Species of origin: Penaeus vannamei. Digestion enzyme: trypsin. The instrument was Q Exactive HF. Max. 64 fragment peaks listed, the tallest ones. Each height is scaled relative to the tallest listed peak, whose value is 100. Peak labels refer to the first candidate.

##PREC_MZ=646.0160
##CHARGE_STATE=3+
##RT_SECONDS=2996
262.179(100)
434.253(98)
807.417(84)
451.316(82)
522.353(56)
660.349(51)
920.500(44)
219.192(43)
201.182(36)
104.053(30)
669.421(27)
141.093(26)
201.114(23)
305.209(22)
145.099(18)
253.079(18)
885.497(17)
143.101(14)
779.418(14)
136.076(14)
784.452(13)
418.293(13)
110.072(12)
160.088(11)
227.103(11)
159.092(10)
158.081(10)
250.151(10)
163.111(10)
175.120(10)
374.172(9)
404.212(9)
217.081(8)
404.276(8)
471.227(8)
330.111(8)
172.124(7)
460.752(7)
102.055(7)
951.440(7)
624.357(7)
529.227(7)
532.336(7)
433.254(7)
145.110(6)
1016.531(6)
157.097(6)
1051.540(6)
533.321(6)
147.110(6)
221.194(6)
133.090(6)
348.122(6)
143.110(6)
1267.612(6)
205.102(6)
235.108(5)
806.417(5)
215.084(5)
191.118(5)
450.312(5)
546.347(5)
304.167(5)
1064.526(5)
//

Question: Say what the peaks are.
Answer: 434.253 = b1; 807.417 = b4; 451.316 = y1; 522.353 = y2; 660.349 = b3; 920.500 = b5; 104.053 = immonium M; 669.421 = y3; 305.209 = cleaved tag; 885.497 = y5; 779.418 = a4; 784.452 = y4; 227.103 = PE internal; 374.172 = PEF internal; 217.081 = TD internal; 330.111 = MTD-H2O internal; 102.055 = immonium E; 1016.531 = y6; 1051.540 = b6; 348.122 = MTD internal; 1267.612 = b8

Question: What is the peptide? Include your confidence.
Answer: [iTRAQ8plex]-EPEFIMTDFAK[iTRAQ8plex] [0.99]

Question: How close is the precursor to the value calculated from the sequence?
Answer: The calculated value is m/z 646.0164, and the resulting error is -0.6 ppm.